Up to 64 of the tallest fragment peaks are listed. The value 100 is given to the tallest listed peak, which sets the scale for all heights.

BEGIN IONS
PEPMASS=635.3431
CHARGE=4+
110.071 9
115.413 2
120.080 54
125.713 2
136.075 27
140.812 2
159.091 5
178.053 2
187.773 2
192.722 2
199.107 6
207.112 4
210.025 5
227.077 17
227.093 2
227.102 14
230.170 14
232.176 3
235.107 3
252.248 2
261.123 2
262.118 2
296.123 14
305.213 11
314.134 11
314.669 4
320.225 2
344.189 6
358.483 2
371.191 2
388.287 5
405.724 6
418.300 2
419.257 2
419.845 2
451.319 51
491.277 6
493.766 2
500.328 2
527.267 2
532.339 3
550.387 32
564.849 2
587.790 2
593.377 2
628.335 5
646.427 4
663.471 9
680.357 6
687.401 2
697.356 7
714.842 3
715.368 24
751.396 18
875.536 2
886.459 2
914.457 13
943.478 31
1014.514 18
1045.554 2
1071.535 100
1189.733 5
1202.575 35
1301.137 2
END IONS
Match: (tmtpro)-GEHSIDAGMPESFNVLVK(tmtpro)
Estimated probability: 0.99
Modified residues: a TMTpro tag on the N-terminus and a TMTpro tag on K18; Chemical formula: C100[13C]14H182N24[15N]4O34S; Precursor error: -0.5 ppm; Matched intensity: 72%; Bonds covered: 11 of 17; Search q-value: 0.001; Neutral mass: 2537.343 Da; Order not fixed by the main ion series: G1-E2, I5-D6, P10-E11, S12-V15
Annotated peaks:
451.319  y1 +K(tmtpro)
550.387  y2 +V
663.471  y3 +L
491.277  b2 +(tmtpro)-GE
628.335  b3 +H
314.669  b3²⁺
715.368  b4 +S
943.478  b6 +ID
1014.514  b7 +A
1071.535  b8 +G
1202.575  b9 +M
714.842  b11²⁺ +PE
697.356  b4-H2O
405.724  b5-H2O²⁺
527.267  b8-H2O²⁺
199.107  PE-CO internal
207.112  SF-CO internal
227.102  PE internal
235.107  SF internal
262.118  FN internal
296.123  PES-H2O internal
314.134  PES internal
110.071  immonium H
120.080  immonium F
305.213  intact tag

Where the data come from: Digest: trypsin. Analysis was carried out on Orbitrap Exploris 480. Processing: isotope clusters collapsed and converted to charge 1; other peaks left as measured.